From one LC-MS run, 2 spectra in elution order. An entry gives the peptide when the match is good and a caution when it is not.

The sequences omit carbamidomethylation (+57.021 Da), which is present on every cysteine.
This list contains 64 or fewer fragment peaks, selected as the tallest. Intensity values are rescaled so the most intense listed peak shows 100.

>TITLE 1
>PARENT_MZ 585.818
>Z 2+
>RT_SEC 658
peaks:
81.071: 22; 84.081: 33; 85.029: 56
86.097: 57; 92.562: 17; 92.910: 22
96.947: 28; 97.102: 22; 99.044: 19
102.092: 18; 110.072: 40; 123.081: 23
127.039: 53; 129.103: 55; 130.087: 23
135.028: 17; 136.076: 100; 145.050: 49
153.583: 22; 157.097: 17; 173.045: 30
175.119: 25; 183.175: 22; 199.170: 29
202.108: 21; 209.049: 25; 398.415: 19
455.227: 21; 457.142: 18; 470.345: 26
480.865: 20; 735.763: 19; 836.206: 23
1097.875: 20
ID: unknown

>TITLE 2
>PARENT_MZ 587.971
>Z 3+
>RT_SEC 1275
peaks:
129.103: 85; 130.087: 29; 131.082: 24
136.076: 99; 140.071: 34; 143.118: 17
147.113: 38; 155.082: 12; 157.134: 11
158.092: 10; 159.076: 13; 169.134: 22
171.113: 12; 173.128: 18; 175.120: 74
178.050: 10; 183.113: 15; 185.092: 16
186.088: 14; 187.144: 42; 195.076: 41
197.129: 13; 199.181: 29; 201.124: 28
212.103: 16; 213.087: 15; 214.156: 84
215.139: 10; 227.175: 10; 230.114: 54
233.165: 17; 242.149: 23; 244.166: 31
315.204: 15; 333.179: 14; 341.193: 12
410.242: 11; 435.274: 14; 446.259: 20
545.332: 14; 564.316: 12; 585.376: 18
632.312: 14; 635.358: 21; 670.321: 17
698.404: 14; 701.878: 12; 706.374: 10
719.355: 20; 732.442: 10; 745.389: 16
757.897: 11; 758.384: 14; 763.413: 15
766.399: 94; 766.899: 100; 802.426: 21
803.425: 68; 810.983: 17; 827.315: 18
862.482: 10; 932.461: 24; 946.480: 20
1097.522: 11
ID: none found

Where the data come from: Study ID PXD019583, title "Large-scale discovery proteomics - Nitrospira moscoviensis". Organism: Nitrospira moscoviensis. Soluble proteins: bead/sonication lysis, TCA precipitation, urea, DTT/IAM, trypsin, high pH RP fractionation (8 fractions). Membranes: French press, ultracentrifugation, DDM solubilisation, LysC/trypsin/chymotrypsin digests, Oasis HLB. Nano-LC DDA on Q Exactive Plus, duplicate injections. Conditions of this sample: strain: M-1; genome: NZ_CP011801.1; material: cells; medium: NOB mineral salts medium with nitrite; setting: membrane bioreactor, steady state; extract: membrane protein fraction (DDM solubilised). Proteolysis: trypsin.